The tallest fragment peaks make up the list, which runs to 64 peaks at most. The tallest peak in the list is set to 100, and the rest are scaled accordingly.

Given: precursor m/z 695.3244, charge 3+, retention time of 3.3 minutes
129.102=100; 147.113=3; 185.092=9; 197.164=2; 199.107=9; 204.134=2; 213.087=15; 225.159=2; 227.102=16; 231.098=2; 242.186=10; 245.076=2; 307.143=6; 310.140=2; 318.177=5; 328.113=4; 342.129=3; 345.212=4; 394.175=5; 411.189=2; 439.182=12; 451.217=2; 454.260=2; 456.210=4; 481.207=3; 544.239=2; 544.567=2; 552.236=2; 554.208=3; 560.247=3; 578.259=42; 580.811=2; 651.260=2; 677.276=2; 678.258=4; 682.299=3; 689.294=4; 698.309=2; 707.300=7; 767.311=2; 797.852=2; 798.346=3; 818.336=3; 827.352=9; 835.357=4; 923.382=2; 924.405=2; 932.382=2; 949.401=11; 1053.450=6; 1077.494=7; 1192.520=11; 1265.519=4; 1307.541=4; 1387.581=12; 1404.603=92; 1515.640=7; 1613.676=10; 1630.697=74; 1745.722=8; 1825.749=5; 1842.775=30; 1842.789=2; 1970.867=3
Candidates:
#1 LKPDPEPDDKNQEPSSC[+57.0215]K: 99%
PTMs: carbamidomethylation on C17
Formula: C86H138N24O34S
Calculated mass: 2082.9528 Da
Mass error: -0.7 ppm
Matched intensity: 89%
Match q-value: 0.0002
Fragment assignments:
147.113	y1
307.143	y2
394.175	y3
481.207	y4
578.259	y5
707.300	y6
835.357	y7
949.401	y8
1077.494	y9
1192.520	y10
1307.541	y11
1404.603	y12
1630.697	y14
1745.722	y15
1842.775	y16
1970.867	y17
242.186	b2
454.260	b4
129.102	y1-H2O
560.247	y5-H2O
689.294	y6-H2O
818.336	y7-NH3
932.382	y8-NH3
1387.581	y12-NH3
1515.640	y13-H2O
1613.676	y14-NH3
1825.749	y16-NH3
225.159	b2-NH3
185.092	internal PS
199.107	internal PE-CO
213.087	internal PD
227.102	internal PE
310.140	internal PDP
328.113	internal PDD
342.129	internal DPE
439.182	internal PDPE
456.210	internal PDDK
554.208	internal PEPDD
651.260	internal PDPEPD
682.299	internal PEPDDK
698.309	internal PDDKNQ

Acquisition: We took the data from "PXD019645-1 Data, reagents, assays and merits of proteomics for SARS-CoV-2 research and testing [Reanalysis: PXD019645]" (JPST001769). Digestion was done with trypsin. Instrument | Orbitrap Fusion Lumos.